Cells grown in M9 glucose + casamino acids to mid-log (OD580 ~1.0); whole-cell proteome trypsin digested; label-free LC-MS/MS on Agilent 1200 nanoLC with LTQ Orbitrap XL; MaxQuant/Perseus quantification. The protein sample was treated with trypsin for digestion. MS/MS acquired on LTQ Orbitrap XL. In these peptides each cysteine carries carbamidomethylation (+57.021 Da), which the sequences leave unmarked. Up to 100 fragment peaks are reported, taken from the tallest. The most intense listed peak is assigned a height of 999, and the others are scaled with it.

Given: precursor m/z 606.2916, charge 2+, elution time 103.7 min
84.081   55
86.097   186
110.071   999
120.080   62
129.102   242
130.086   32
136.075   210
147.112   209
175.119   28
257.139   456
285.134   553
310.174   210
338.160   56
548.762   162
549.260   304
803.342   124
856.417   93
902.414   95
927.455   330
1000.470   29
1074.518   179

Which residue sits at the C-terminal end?
Lysine, i.e. K.

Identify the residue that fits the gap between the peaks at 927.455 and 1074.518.
Between the peaks lies a gap of 147.063, matching phenylalanine (F), for which the residue mass is 147.068.

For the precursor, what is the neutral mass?
Multiplying (m/z − 1.00728) by 2 gives a neutral mass of 1210.569 Da.

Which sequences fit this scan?
HFAGFNEVYK
Assignment confidence: 0.90

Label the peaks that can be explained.
147.112 y1, 310.174 y2, 856.417 y7, 927.455 y8, 1074.518 y9, 285.134 b2, 803.342 b7, 902.414 b8, 129.102 y1-H2O, 130.086 y1-NH3, 338.160 b3-H2O, 257.139 a2, 84.081 imm. K-NH3, 110.071 imm. H, 120.080 imm. F, 136.075 imm. Y

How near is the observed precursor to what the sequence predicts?
Calc. m/z 606.2958, error -7.0 ppm.